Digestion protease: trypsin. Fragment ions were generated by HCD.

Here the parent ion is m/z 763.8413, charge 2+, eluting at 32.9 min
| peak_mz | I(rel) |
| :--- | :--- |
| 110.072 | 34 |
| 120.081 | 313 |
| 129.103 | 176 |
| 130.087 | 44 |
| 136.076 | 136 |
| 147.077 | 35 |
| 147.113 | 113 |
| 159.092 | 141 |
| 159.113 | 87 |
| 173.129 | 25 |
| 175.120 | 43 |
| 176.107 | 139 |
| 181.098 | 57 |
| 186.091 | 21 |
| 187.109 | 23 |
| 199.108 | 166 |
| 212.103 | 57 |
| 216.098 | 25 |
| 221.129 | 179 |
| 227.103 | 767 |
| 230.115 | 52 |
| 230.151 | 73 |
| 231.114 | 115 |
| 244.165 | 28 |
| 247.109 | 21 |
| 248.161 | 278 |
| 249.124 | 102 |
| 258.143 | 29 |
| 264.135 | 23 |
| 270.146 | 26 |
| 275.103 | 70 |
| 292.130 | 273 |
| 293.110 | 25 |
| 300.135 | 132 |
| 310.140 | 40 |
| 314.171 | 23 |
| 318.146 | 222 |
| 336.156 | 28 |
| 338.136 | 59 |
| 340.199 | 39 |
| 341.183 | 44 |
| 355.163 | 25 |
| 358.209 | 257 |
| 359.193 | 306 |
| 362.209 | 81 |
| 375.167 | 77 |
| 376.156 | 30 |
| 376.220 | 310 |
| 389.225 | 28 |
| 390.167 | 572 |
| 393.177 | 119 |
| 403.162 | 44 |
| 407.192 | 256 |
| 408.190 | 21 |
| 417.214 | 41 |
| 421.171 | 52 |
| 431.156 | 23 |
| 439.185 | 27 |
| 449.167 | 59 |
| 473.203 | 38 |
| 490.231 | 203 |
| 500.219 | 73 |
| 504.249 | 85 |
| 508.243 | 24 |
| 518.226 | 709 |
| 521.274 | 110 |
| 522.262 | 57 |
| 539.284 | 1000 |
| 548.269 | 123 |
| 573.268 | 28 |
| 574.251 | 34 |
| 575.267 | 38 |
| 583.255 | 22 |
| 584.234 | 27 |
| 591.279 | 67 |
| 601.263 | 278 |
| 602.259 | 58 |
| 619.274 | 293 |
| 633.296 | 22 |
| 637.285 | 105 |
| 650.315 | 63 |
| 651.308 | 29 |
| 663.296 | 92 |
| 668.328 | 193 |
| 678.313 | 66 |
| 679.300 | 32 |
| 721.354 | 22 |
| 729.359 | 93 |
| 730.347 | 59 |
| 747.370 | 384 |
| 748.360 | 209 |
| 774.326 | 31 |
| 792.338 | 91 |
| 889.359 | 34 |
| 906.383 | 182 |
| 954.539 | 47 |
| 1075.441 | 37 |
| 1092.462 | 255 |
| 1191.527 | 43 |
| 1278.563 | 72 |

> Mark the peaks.
147.113 = y1 +K, 548.269 = y5, 663.296 = y6 +D, 792.338 = y7 +E, 906.383 = y8 +N, 1092.462 = y9 +W, 1191.527 = y10 +V, 1278.563 = y11 +S, 249.124 = b2 +FT, 336.156 = b3 +S, 129.103 = y1-H2O, 130.087 = y1-NH3, 258.143 = y2-NH3, 774.326 = y7-H2O, 889.359 = y8-NH3, 1075.441 = y9-NH3, 231.114 = b2-H2O, 318.146 = b3-H2O, 417.214 = b4-H2O, 221.129 = a2, 120.081 = imm. F, 159.092 = imm. W

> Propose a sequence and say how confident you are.
#1 FTSVWNEDGESQK 99%

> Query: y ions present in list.
y1, y5, y6, y7, y8, y9, y10 and y11.

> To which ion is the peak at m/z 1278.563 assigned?
The ion observed at m/z 1278.563 is y11. It represents the last 11 residues (SVWNEDGESQK), charge 1+.

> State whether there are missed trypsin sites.
None.